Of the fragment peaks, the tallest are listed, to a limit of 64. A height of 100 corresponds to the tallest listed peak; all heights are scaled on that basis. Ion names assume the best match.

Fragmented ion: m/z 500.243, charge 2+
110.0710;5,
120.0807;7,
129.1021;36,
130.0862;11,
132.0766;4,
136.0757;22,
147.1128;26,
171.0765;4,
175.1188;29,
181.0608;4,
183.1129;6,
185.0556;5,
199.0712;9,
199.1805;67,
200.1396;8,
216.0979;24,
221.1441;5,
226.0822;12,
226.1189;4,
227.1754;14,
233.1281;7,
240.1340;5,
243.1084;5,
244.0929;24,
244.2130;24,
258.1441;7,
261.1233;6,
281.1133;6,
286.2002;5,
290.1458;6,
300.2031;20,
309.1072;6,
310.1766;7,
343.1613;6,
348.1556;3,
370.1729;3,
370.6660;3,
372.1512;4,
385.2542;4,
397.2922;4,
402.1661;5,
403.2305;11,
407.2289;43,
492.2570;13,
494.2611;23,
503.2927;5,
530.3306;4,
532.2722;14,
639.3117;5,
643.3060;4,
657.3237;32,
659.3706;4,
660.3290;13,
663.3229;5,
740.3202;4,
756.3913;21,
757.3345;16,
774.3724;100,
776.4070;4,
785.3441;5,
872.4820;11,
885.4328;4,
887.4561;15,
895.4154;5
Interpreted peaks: {"129.10": "y1-H2O", "130.09": "y1-NH3", "136.08": "imm(Y)", "147.11": "y1", "216.10": "a2", "226.08": "b2-H2O", "244.09": "b2", "310.18": "y2", "343.16": "b3", "348.16": "int(YSP)", "407.23": "y3", "494.26": "y4", "639.31": "y5-H2O", "657.32": "y5", "756.39": "y6", "885.43": "y7"}
Peptide: NEVYSPYK
ID confidence: almost certain
Mods: none; Elemental formula: C46H66N10O15; Theoretical neutral mass: 998.4709 Da; Explained intensity: 36%; Cleavages seen: 7 of 7; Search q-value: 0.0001; Protein: Rap-GAP domain-containing protein (EHI_138990, B1N3Q0); Organism: Entamoeba histolytica; Order taken from the database: none
Likely interfering peptide: LINQEIDR [z=2] - y1 175.12, b2 227.18, y2 290.15, y3 403.23, y4 532.27, y5 660.33, y6 774.37, y7 887.46

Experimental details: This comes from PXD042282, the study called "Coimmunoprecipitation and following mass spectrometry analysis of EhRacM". The sample originates from Entamoeba histolytica HM-1:IMSS. Proteins were digested with trypsin. Recorded on Orbitrap Fusion Lumos.